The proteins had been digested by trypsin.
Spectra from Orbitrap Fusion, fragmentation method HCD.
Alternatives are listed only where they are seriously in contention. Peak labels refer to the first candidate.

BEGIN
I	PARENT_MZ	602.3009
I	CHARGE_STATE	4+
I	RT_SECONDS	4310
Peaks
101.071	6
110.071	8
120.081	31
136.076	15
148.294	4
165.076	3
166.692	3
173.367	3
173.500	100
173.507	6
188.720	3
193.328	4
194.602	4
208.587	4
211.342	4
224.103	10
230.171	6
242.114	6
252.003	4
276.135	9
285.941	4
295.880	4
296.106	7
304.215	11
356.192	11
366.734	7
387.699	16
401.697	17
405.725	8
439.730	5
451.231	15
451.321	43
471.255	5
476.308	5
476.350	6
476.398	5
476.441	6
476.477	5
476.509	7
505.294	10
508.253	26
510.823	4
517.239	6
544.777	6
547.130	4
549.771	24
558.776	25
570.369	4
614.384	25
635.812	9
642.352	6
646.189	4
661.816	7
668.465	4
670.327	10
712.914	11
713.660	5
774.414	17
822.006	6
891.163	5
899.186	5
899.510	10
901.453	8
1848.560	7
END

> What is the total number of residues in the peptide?
15 amino acid residues.

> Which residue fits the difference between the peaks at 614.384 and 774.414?
The residue matching the gap of 160.030 is cysteine (C) with carbamidomethylation, residue mass 160.031.

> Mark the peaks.
451.321: y1 +K(tmtpro) | 614.384: y2 +Y | 774.414: y3 +C(cam) | 505.294: b2 +(tmtpro)-AE | 642.352: b3 +H | 401.697: b4 2+ +C(cam) | 901.453: b5 +V | 451.231: b5 2+ | 508.253: b6 2+ +N | 558.776: b7 2+ +T | 635.812: b9 2+ +PG | 549.771: b7-H2O 2+ | 670.327: b10-H2O 2+ | 224.103: int PGS-H2O | 242.114: int PGS | 276.135: int FQ | 517.239: int PGSFQ | 101.071: immonium Q | 110.071: immonium H | 120.081: immonium F | 136.076: immonium Y

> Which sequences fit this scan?
(tmtpro)-AEHC(cam)VNTPGSFQC(cam)YK(tmtpro)
Match probability: 99%

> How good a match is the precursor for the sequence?
The error is -0.3 ppm relative to the theoretical m/z of 602.3011.